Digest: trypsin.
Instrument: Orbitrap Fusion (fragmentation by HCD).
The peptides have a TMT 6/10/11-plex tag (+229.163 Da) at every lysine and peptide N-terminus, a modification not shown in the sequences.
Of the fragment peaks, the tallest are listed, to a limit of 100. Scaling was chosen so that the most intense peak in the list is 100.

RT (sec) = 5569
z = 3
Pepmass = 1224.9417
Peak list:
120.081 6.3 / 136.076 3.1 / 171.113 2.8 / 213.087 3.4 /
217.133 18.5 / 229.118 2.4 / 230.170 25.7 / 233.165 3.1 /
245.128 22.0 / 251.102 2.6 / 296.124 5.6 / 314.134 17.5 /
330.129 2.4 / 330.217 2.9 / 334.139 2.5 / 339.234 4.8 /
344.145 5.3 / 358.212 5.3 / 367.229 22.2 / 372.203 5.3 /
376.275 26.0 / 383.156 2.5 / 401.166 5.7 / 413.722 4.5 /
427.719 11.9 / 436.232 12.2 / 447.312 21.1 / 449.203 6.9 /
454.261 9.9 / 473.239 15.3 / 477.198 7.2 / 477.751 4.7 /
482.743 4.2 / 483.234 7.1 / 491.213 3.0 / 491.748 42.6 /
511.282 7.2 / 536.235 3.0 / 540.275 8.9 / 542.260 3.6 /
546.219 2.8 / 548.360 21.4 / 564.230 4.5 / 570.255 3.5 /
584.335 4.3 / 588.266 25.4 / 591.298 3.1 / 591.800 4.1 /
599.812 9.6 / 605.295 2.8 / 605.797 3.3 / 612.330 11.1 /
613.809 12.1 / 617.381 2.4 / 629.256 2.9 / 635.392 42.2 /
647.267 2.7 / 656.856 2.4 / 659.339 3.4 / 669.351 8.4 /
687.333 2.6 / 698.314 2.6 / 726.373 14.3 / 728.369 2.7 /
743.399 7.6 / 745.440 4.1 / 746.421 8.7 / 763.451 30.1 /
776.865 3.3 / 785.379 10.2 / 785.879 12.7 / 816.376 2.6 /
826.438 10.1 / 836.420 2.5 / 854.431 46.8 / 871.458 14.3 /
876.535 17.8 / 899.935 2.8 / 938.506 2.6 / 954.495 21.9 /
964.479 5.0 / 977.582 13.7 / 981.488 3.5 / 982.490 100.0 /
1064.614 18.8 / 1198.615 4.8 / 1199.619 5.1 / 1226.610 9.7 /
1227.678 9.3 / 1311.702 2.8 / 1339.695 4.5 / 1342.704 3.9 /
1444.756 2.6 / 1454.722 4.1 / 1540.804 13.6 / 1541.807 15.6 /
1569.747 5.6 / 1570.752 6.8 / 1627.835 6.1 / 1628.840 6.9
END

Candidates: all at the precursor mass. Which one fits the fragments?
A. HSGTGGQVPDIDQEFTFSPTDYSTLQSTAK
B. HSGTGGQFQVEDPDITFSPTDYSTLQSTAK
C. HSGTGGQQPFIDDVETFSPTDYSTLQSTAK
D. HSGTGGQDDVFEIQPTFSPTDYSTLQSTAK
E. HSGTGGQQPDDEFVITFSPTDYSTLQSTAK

The peptide is HSGTGGQQPFIDDVETFSPTDYSTLQSTAK (C).

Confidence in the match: very strong
Marked peaks: 982.490 (b8) | 854.431 (b7) | 491.748 (b8++) | 635.392 (y4) | 763.451 (y5) | 376.275 (y1) | 230.170 (tag ion) | 588.266 (internal PFIDD) | 367.229 (b1) | 245.128 (internal PF) | 954.495 (a8) | 548.360 (y3) | 447.312 (y2) | 1064.614 (y8) | 217.133 (internal PF-CO) | 876.535 (y6) | 314.134 (internal PTD) | 1541.807 (y12 M+1) | 473.239 (internal PFID) | 726.373 (b6) | 977.582 (y7) | 1540.804 (y12) | 785.879 (b13++ M+1) | 613.809 (b10++) | 427.719 (b7++) | 612.330 (b4) | 785.379 (b13++) | 826.438 (a7) | 454.261 (b2) | 1226.610 (b10) | 1227.678 (y9) | 540.275 (b9++) | 746.421 (y5-NH3) | 669.351 (b5) | 511.282 (b3) | 477.198 (internal PTDY) | 483.234 (b8-NH3++) | 1628.840 (y13 M+1) | 1570.752 (b13 M+1) | 120.081 (immonium F) | 1627.835 (y13) | 401.166 (internal SPTD) | 1569.747 (b13) | 296.124 (internal PTD-H2O) | 344.145 (internal IDD) | 358.212 (internal PFI) | 1199.619 (a10 M+1) | 964.479 (b8-H2O) | 339.234 (a1) | 1198.615 (a10) | 1339.695 (b11) | 564.230 (internal PTDYS) | 584.335 (a4) | 482.743 (b8-H2O++) | 745.440 (y5-H2O) | 1454.722 (b12) | 1342.704 (y10) | 605.797 (b10-NH3++ M+1) | 776.865 (b13-NH3++) | 136.076 (immonium Y) | 491.213 (internal FIDD) | 605.295 (b10-NH3++) | 1311.702 (a11) | 687.333 (internal PFIDDV) | 251.102 (internal YS) | 836.420 (b7-H2O) | 229.118 (internal ID) | 617.381 (y4-H2O) | 330.129 (internal DDV)